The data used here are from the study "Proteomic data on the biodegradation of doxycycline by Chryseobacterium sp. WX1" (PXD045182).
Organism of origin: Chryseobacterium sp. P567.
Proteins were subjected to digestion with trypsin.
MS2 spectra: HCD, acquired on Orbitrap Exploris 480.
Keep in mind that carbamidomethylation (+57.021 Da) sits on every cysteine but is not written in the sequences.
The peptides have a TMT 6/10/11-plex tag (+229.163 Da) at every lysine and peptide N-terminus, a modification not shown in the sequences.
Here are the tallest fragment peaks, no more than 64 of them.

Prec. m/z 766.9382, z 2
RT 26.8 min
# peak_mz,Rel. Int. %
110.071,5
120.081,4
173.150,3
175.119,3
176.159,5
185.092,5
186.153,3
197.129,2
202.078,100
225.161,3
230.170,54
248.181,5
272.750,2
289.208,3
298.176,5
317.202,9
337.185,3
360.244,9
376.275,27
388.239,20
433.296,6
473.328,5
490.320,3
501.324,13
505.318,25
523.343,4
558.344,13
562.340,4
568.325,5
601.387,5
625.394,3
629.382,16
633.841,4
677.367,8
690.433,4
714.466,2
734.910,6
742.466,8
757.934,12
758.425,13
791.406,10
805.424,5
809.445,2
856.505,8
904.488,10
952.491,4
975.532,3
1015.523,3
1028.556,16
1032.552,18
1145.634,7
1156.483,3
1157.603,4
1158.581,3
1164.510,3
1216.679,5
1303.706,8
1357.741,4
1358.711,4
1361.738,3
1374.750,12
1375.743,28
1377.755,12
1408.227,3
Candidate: SALGALNGDEK (confidence 0.99)
PTMs: only the fixed ones
Formula: C60[13C]8H115N15[15N]2O22
Backbone bonds with an ion: 9 of 10
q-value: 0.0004
Observed mass: 1531.862 Da
Order taken from the database: G8-D9
Interpreted peaks:
376.275 → y1
505.318 → y2
677.367 → y4
791.406 → y5
904.488 → y6
975.532 → y7
1032.552 → y8
1145.634 → y9
1216.679 → y10
317.202 → b1
388.239 → b2
501.324 → b3
558.344 → b4
629.382 → b5
742.466 → b6
856.505 → b7
1028.556 → b9
1157.603 → b10
1015.523 → y8-NH3
289.208 → a1
360.244 → a2
473.328 → a3
601.387 → a5
714.466 → a6
757.934 → p-H2O^2+
758.425 → p-NH3^2+
230.170 → tag ion